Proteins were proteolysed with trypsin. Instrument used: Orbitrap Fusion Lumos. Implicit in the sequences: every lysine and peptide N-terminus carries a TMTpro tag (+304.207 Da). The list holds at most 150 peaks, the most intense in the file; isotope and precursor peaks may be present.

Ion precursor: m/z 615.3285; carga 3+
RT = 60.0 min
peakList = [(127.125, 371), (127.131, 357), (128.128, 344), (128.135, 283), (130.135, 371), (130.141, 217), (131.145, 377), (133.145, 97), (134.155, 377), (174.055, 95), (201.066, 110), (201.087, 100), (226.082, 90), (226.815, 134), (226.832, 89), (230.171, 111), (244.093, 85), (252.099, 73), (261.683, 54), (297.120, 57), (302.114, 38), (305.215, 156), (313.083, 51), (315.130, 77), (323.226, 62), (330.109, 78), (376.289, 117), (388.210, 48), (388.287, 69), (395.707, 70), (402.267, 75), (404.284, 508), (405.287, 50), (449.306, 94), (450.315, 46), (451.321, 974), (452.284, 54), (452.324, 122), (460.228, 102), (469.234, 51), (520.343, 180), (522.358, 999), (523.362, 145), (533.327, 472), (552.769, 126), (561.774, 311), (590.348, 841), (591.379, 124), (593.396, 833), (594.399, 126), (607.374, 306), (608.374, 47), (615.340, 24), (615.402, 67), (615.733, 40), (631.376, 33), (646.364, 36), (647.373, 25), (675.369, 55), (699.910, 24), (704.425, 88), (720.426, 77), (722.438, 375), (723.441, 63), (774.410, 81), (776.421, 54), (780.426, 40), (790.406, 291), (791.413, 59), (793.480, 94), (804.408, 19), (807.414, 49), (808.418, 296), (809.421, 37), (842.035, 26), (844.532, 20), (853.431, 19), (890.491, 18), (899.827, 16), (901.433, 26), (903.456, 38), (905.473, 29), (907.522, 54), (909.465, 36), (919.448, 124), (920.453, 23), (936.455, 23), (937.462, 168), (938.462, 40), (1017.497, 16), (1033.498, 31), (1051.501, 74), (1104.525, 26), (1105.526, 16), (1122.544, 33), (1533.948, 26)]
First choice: VEGW[+31.9898]ENAEAAK 0.90
Mods: dioxidation on W4 | Formula: C68[13C]14H128N16[15N]4O27 | Monoisotopic mass: 1842.9609 Da | Explained intensity: 76% | Bond coverage: 10 of 10 | Precursor neutral mass: 1842.964 Da | Stretches of unproven order: none
Assignments: y1 = 451.321 | y2 = 522.358 | y2(2+) = 261.683 | y3 = 593.396 | y4 = 722.438 | y5 = 793.480 | y6 = 907.522 | b1 = 404.284 | b2 = 533.327 | b3 = 590.348 | b4 = 808.418 | b5 = 937.462 | b6 = 1051.501 | b7 = 1122.544 | y4-H2O = 704.425 | y6-NH3 = 890.491 | b4-H2O = 790.406 | b5-H2O = 919.448 | b6-H2O = 1033.498 | b7-H2O = 1104.525 | a1 = 376.289 | a4 = 780.426 | a5 = 909.465 | internal AE = 201.087 | internal EN-H2O = 226.082 | internal EN = 244.093 | internal ENA-H2O = 297.120 | internal ENA = 315.130 | intact tag = 305.215 | reporter = 127.125 | reporter = 127.131 | reporter = 128.128 | reporter = 128.135 | reporter = 130.135 | reporter = 130.141 | reporter = 131.145 | reporter = 133.145 | reporter = 134.155 | b1+i = 405.287 | y1+i = 452.324 | y2+i = 523.362 | y3+i = 594.399 | y4+i = 723.441 | b4-H2O+i = 791.413 | b4+i = 809.421 | b5-H2O+i = 920.453 | b5+i = 938.462 | b7-H2O+i = 1105.526